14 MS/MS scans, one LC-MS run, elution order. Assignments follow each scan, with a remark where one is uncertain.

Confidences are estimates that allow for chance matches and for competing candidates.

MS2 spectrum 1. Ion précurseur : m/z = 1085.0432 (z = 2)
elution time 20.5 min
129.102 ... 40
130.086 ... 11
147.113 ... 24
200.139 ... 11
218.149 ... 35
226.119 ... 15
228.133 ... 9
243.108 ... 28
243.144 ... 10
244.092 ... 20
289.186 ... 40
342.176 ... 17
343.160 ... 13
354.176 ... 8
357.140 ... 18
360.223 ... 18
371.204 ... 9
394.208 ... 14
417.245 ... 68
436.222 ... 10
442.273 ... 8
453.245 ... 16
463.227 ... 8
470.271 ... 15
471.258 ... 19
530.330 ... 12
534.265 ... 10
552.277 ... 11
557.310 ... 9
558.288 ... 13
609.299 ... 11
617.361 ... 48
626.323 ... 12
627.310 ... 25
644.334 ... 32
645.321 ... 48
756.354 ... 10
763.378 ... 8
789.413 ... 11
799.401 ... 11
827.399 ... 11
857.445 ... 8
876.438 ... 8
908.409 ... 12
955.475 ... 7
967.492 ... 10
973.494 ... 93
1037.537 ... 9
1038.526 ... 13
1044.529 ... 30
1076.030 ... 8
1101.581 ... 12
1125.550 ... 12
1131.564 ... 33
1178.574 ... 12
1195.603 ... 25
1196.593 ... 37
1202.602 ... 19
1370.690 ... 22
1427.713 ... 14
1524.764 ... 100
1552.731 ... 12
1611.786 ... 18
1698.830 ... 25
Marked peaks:
147.113  y1 +K
218.149  y2 +A
289.186  y3 +A
360.223  y4 +A
417.245  y5 +G
530.330  y6 +I
617.361  y7 +S
789.413  y9 +GD
876.438  y10 +S
973.494  y11 +P
1044.529  y12 +A
1131.564  y13 +S
1202.602  y14 +A
1370.690  y16 +PA
1427.713  y17 +G
1524.764  y18 +P
1611.786  y19 +S
1698.830  y20 +S
243.144  b2 +KN
471.258  b4 +Q(deam)V
558.288  b5 +S
645.321  b6 +S
799.401  b8 +PG
967.492  b10 +PA
1038.526  b11 +A
1125.550  b12 +S
1196.593  b13 +A
1552.731  b17
129.102  y1-18
130.086  y1-17
200.139  y2-18
955.475  y11-18
226.119  b2-17
354.176  b3-18
453.245  b4-18
627.310  b6-18
1178.574  b13-18
1076.030  precursor-18(2+)
244.092  NQ(deam) internal
343.160  NQ(deam)V internal
357.140  PSGD internal
394.208  PGPAA internal
Match: KNQ(deam)VSSPGPAASAPSGDSIGAAAK
P(correct): 0.45
Other possibilities: KN(deam)QVSSPGPAASAPSGDSIGAAAK - 0.10
The fragments leave the site open.
Measured neutral mass: 2168.072 Da

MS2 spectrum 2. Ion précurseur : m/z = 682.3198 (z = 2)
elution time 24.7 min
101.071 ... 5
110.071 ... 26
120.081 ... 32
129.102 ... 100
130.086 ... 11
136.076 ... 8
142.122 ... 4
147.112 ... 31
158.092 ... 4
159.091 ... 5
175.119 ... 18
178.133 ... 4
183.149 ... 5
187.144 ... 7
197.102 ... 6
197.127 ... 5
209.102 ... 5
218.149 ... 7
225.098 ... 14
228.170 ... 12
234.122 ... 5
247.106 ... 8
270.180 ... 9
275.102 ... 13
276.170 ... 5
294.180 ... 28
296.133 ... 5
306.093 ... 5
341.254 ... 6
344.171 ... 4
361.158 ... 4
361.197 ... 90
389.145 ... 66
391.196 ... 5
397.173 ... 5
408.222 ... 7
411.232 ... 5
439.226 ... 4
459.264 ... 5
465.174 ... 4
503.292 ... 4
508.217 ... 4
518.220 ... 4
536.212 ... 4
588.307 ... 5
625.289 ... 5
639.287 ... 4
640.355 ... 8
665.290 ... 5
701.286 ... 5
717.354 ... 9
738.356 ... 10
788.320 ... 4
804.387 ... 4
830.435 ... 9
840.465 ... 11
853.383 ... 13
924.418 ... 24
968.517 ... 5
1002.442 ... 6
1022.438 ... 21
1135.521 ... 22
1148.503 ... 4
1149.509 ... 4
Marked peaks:
175.119  y1 +R
361.197  y2 +W
639.287  y4 +YD
738.356  y5 +V
853.383  y6 +D
924.418  y7 +A
1148.503  y9 +SH
439.226  b4
625.289  b6 +AD
1002.442  b9 +VYD
158.092  y1-17
344.171  y2-17
197.127  b2-18
187.144  a2
411.232  a4
296.133  SHA internal
465.174  YDW internal
110.071  H immonium
136.076  Y immonium
159.091  W immonium
1149.509  y9 isotope
Match: LTSHADVYDWR at M+1
P(correct): 0.90
Other possibilities: none found
Modifications: none; Measured neutral mass: 1362.625 Da (M+1 peak)

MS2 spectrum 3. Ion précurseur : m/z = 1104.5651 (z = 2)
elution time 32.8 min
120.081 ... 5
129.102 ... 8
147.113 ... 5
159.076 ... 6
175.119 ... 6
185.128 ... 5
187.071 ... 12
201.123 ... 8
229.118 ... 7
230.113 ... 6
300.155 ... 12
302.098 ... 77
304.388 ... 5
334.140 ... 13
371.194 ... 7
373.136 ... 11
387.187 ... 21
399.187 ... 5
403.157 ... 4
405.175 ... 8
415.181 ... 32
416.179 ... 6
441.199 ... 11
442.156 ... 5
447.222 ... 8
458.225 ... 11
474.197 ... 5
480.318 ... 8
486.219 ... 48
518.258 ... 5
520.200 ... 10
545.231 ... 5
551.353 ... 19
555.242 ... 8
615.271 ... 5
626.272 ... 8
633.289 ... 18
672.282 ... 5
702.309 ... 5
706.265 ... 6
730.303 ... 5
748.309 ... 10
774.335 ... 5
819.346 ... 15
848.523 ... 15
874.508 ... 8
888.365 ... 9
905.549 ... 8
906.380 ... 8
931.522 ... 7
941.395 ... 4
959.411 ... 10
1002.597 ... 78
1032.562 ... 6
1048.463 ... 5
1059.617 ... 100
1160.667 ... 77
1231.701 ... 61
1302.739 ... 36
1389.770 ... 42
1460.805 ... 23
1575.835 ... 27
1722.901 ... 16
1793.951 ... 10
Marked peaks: none made
Match: no peptide assigned
Measured neutral mass: 2207.116 Da

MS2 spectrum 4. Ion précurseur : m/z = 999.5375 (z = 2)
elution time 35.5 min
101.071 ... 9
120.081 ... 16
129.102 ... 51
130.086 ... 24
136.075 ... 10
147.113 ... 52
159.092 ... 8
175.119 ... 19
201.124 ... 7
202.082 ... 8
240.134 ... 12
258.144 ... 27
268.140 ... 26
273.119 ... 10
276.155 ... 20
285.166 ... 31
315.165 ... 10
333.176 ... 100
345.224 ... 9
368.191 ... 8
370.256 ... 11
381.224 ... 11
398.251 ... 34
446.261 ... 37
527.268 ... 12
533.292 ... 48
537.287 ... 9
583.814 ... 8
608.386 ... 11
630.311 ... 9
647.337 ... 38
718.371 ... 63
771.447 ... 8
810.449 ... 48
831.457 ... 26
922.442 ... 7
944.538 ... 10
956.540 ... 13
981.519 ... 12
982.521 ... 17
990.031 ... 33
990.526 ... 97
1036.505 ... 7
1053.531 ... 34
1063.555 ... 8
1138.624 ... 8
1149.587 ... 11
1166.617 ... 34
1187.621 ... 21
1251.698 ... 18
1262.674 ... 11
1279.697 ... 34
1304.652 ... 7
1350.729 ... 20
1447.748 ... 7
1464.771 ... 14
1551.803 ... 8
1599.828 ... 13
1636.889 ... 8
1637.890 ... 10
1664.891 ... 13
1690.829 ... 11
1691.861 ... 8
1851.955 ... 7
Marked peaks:
147.113  y1 +K
276.155  y2 +E
333.176  y3 +G
446.261  y4 +L
647.337  y6 +SN
718.371  y7 +A
831.457  y8 +I
944.538  y9 +I
537.287  y10(2+) +E
1187.621  y11 +N
1599.828  y15
285.166  b2 +QR
398.251  b3 +I
608.386  b5 +PL
810.449  b7 +SD
1053.531  b9 +NE
527.268  b9(2+)
1166.617  b10 +I
583.814  b10(2+)
1279.697  b11 +I
1350.729  b12 +A
1551.803  b14 +SN
1664.891  b15 +L
129.102  y1-18
130.086  y1-17
258.144  y2-18
315.165  y3-18
630.311  y6-17
1851.955  y17-17
268.140  b2-17
381.224  b3-17
1036.505  b9-17
1149.587  b10-17
1262.674  b11-17
101.071  a1
370.256  a3
1138.624  a10
1251.698  a11
1636.889  a15
990.031  precursor-18(2+)
990.526  precursor-17(2+)
201.124  LS internal
202.082  SN internal
273.119  ASN internal
1637.890  a15 isotope
Match: QRIPLSDNEIIASNLGEK at M+1
P(correct): 0.90
Other possibilities: QRIPLSDNEIIANSLGEK at M+1 - 0.10
Two adjacent residues could be the other way round.
Modifications: none; Measured neutral mass: 1997.060 Da (M+1 peak)

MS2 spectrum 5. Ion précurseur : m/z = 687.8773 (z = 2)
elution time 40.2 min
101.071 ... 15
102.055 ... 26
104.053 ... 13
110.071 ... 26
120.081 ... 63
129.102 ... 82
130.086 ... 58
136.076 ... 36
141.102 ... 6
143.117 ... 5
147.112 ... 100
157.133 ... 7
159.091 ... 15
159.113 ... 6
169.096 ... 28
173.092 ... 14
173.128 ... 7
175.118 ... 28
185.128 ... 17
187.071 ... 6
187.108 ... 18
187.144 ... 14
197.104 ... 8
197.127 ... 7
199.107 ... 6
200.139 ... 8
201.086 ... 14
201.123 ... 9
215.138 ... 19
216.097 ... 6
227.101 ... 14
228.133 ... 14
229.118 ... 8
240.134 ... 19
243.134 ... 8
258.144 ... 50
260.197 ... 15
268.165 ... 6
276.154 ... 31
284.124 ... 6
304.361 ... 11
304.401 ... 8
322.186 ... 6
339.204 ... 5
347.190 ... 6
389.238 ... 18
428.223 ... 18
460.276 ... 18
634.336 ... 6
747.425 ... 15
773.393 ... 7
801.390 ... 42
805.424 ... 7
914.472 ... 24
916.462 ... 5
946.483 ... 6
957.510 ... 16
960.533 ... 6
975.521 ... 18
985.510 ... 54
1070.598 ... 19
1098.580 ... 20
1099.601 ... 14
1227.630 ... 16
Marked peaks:
147.112  y1 +K
276.154  y2 +E
389.238  y3 +L
460.276  y4 +A
428.223  b4
801.390  b7 +EMI
914.472  b8 +L
985.510  b9 +A
1227.630  b11 +LE
129.102  y1-18
130.086  y1-17
258.144  y2-18
197.104  b2-17
773.393  a7
957.510  a9
102.055  E immonium
104.053  M immonium
Match: GRVDEMILALEK at M+1
P(correct): 0.99
Other possibilities: none found
Modifications: none; Measured neutral mass: 1373.740 Da (M+1 peak)

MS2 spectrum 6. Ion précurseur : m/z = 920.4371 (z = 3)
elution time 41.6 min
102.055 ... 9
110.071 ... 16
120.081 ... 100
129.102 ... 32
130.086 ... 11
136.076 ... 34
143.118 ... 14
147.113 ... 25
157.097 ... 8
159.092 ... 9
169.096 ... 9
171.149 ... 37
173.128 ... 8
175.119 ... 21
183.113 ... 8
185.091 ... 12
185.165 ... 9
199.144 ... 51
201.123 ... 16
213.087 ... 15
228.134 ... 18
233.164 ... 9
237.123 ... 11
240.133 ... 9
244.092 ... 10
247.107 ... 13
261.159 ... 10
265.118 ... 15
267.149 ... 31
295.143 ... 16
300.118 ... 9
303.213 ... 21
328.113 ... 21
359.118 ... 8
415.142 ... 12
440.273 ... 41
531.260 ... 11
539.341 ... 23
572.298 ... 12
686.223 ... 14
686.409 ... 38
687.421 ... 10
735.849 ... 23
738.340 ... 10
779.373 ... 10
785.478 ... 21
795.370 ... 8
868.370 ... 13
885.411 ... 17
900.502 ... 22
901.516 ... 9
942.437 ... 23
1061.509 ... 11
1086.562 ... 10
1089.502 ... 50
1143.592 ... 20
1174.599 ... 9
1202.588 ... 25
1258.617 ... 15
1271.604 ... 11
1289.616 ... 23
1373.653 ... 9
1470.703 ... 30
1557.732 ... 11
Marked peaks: none made
Match: none found
Measured neutral mass: 2758.289 Da

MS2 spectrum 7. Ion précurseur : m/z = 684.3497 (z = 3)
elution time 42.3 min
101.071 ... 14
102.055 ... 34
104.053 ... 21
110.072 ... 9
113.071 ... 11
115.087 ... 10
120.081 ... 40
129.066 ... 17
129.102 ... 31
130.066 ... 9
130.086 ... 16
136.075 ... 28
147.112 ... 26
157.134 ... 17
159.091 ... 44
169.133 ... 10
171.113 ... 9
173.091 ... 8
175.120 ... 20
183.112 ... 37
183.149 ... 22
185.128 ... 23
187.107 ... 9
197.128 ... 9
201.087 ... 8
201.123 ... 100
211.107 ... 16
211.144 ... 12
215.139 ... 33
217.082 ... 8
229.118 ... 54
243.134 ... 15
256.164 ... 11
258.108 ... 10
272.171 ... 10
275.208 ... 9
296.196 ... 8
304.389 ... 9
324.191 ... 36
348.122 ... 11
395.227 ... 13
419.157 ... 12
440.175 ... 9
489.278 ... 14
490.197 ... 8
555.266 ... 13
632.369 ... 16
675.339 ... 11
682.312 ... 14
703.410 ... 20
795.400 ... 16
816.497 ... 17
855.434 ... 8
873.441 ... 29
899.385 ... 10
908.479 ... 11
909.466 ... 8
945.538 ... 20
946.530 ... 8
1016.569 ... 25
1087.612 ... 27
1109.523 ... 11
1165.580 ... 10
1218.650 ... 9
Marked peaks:
147.112  y1 +K
275.208  y2 +K
632.369  y5 +TQQ
703.410  y6 +A
816.497  y7 +L
945.538  y8 +E
1016.569  y9 +A
1087.612  y10 +A
1218.650  y11 +M
229.118  b2 +EV
129.102  y1-18
130.086  y1-17
211.107  b2-18
324.191  b3-18
395.227  b4-18
102.055  a1
201.123  a2
256.164  IAA internal
348.122  MDT internal
419.157  AMDT internal
101.071  Q immonium
104.053  M immonium
Match: EVIAAMDTMAAELATQQKK at M+2
P(correct): 0.99
Other possibilities: none found
Modifications: none; Measured neutral mass: 2050.027 Da (M+2 peak)

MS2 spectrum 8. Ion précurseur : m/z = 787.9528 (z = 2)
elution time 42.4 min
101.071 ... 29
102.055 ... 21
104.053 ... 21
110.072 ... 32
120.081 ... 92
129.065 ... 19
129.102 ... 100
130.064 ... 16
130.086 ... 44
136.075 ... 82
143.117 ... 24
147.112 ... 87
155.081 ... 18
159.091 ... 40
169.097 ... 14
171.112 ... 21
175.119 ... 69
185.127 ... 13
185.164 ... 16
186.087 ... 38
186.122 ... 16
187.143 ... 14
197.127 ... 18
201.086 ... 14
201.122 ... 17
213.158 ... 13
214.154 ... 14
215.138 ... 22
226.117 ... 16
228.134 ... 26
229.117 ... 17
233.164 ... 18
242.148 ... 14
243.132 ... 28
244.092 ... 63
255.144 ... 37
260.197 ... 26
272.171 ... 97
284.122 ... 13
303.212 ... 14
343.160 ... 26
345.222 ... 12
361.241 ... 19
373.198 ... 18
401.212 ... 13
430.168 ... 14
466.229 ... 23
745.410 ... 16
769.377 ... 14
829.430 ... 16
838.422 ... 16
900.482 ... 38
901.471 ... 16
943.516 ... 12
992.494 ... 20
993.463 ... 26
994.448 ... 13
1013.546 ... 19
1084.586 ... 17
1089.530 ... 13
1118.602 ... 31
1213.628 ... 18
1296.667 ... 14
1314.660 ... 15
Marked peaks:
147.112  y1 +K
260.197  y2 +I
361.241  y3 +T
829.430  b7
900.482  b8 +A
1013.546  b9 +L
1084.586  b10 +A
1213.628  b11 +E
1314.660  b12 +T
129.102  y1-18
130.086  y1-17
1296.667  b12-18
102.055  E immonium
Match: TRTDELLALAETIK at M+1
P(correct): 0.60
Other possibilities: TRSEELLALAETIK at M+1 - 0.30
More than one peptide fits the precursor and some of the fragments.
Measured neutral mass: 1573.891 Da (M+1 peak)

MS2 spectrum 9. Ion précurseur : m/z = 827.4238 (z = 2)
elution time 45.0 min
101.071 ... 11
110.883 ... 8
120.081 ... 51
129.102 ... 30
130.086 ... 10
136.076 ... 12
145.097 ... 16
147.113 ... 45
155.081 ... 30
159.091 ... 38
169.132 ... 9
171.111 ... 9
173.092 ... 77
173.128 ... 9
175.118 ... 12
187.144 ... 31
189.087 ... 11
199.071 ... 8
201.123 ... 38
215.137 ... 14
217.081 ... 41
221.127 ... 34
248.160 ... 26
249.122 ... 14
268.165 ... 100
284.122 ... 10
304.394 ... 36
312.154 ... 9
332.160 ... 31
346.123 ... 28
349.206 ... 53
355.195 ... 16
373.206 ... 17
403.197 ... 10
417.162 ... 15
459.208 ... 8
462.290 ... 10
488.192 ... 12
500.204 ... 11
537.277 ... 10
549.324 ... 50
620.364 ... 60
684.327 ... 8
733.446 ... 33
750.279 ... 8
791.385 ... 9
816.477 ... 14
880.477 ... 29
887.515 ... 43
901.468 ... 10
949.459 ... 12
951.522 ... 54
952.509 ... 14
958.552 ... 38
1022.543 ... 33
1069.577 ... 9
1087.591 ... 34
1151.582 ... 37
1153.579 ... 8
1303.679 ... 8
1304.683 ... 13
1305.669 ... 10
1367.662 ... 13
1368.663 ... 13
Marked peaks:
147.113  y1 +K
248.160  y2 +T
349.206  y3 +T
462.290  y4 +L
549.324  y5 +S
620.364  y6 +A
733.446  y7 +I
880.477  y8 +M(ox)
951.522  y9 +A
1022.543  y10 +A
1151.582  y11 +E
1367.662  y13 +SE
684.327  y13(2+)
173.092  b2 +AT
373.206  b4 +IS
129.102  y1-18
130.086  y1-17
816.477  y8-64
887.515  y9-64
958.552  y10-64
1087.591  y11-64
155.081  b2-18
268.165  b3-18
355.195  b4-18
145.097  a2
173.128  IS-28 internal
187.144  TI-28 internal
189.087  SE-28 internal
199.071  SE-18 internal
201.123  IS internal
215.137  TI internal
217.081  SE internal
332.160  AM(ox)I internal
346.123  SEE internal
403.197  AAM(ox)I internal
417.162  SEEA internal
459.208  ISEE internal
1368.663  y13 isotope
Match: ATISEEAAM(ox)IASLTTK at M+1
P(correct): 0.99
Other possibilities: none found
Modifications: oxidation on M9; Measured neutral mass: 1652.833 Da (M+1 peak)

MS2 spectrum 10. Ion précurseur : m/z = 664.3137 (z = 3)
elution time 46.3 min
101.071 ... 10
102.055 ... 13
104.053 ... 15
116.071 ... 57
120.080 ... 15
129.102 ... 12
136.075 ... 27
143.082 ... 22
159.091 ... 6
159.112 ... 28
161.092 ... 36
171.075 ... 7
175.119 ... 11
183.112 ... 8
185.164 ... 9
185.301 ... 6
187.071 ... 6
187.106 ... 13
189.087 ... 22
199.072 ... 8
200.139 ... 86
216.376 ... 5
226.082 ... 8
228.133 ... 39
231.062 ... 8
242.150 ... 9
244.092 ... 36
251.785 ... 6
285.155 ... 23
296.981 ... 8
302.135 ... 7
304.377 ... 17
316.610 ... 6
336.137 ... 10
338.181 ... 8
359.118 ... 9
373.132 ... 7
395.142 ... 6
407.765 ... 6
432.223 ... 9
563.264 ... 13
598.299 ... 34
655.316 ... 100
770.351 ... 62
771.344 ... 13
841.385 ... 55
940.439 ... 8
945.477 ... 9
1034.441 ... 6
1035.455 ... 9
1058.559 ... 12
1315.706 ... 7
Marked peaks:
175.119  y1 +R
338.181  y2 +Y
598.299  y4 +PY
655.316  y5 +G
770.351  y6 +D
841.385  y7 +A
940.439  y8 +V
228.133  b2 +NI
285.155  b3 +G
432.223  b4 +F
200.139  a2
187.071  AD internal
231.062  DD internal
242.150  LQ internal
244.092  QD internal
359.118  QDD internal
101.071  Q immonium
104.053  M immonium
120.080  F immonium
136.075  Y immonium
Match: NIGFM(ox)LQDDVADGPYYR at M+1
P(correct): 0.90
Other possibilities: none found
Modifications: oxidation on M5; Measured neutral mass: 1989.919 Da (M+1 peak)

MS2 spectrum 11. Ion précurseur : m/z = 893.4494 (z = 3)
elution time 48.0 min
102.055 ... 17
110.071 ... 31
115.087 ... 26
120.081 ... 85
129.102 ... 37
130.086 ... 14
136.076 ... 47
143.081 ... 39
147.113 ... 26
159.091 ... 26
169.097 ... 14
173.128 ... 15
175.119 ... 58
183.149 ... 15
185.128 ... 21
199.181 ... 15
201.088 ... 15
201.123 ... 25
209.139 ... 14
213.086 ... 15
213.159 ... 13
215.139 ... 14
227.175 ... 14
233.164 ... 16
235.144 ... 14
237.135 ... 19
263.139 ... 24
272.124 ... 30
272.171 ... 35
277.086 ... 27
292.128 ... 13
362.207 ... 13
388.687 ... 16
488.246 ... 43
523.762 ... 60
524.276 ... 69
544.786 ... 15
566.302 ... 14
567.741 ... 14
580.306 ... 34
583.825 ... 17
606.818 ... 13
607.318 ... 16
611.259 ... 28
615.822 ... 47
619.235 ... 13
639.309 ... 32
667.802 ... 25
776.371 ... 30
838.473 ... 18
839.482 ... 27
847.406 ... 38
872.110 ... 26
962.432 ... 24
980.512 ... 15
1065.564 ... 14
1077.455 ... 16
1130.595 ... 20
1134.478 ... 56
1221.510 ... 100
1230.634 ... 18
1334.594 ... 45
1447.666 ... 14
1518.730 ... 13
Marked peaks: none made
Match: not identified
Measured neutral mass: 2677.326 Da

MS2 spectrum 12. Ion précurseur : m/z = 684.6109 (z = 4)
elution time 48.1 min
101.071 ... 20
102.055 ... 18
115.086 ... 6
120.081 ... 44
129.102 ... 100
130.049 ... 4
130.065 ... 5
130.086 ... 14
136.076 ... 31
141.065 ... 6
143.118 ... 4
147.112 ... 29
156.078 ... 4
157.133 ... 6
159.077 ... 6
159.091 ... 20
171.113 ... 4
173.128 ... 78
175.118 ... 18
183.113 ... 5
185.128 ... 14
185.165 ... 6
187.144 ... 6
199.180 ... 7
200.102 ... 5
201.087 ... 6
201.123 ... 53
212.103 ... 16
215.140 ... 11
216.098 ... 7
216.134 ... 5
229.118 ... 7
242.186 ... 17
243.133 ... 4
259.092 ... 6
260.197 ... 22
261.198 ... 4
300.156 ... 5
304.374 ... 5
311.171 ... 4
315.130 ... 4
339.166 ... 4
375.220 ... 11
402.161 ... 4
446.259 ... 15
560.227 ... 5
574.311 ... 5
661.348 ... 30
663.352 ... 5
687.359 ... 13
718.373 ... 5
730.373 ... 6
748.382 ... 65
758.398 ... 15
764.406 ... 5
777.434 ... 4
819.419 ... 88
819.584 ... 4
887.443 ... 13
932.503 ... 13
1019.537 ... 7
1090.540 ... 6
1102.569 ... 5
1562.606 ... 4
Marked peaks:
147.112  y1 +K
260.197  y2 +L
375.220  y3 +D
446.259  y4 +A
574.311  y5 +Q
661.348  y6 +S
748.382  y7 +S
819.419  y8 +A
932.503  y9 +I
1019.537  y10 +S
242.186  b2 +LK
687.359  b7
758.398  b8 +A
887.443  b9 +E
1102.569  b11 +SK
730.373  b14(2+) +VEE
129.102  y1-18
130.086  y1-17
300.156  b6-17(2+)
315.130  QAD internal
402.161  SQAD internal
101.071  Q immonium
102.055  E immonium
Match: LKSDATAAESKVEELAASIASSQADLK at M+2
P(correct): 0.99
Other possibilities: none found
Modifications: none; Measured neutral mass: 2734.414 Da (M+2 peak)

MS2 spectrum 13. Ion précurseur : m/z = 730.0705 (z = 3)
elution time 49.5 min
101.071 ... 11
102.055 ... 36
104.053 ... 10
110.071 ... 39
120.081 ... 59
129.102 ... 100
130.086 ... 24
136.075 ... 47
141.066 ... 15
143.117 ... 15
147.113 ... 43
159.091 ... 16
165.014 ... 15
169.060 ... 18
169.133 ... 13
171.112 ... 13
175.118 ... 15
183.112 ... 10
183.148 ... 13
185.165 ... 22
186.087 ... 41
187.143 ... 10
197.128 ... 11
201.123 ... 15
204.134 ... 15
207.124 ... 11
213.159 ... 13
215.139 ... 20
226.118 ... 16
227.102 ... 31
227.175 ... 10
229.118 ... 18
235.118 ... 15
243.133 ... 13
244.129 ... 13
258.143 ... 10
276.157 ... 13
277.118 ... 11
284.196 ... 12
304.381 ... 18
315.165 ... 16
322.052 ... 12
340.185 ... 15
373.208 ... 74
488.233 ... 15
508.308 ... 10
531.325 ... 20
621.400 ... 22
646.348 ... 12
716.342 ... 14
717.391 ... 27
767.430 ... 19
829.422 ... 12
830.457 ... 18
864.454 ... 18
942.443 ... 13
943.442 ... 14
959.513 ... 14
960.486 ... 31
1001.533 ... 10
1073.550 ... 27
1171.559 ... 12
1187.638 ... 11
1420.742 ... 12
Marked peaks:
147.113  y1 +K
276.157  y2 +E
373.208  y3 +P
488.233  y4 +D
716.342  y6 +ID
829.422  y7 +I
1073.550  y9 +IM
1420.742  y12 +PHI
244.129  b2 +KD
315.165  b3 +A
767.430  b7
1001.533  b9 +PH
129.102  y1-18
130.086  y1-17
258.143  y2-18
942.443  y8-18
943.442  y8-17
226.118  b2-18
227.102  b2-17
340.185  PLE internal
102.055  E immonium
104.053  M immonium
110.071  H immonium
Match: KDAPLELPHIIMIIDDPEK at M+1
P(correct): 0.90
Other possibilities: none found
Modifications: none; Measured neutral mass: 2187.190 Da (M+1 peak)

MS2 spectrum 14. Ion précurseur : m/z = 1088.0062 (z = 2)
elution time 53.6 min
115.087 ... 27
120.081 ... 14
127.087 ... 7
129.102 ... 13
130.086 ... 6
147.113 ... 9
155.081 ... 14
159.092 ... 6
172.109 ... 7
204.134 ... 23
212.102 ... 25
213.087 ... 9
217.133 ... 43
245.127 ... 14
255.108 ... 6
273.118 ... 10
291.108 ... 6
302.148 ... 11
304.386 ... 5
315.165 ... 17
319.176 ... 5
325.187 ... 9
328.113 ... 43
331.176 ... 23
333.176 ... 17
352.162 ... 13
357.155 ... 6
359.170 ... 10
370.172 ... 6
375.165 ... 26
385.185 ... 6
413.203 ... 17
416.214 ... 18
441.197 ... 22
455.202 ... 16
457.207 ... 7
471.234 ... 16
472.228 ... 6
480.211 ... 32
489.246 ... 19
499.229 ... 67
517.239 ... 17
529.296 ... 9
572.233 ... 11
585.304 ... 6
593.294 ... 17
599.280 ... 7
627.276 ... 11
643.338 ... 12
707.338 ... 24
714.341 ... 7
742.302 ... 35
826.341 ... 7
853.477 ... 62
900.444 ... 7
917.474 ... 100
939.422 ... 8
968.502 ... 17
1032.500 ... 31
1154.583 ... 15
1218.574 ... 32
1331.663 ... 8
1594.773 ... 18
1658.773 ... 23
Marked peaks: none made
Match: unassigned
Measured neutral mass: 2173.998 Da

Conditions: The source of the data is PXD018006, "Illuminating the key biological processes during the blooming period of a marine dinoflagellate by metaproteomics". The sample comes from Prorocentrum donghaiense. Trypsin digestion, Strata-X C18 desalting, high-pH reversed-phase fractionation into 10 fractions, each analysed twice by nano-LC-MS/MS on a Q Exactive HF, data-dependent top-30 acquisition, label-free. Sample conditions: material: cells (field phytoplankton); setting: coastal sea, dinoflagellate bloom area; extract: tryptic peptides, high-pH reversed-phase fraction. For digestion, trypsin was used. Spectra were acquired by HCD fragmentation; the instrument was Q Exactive HF.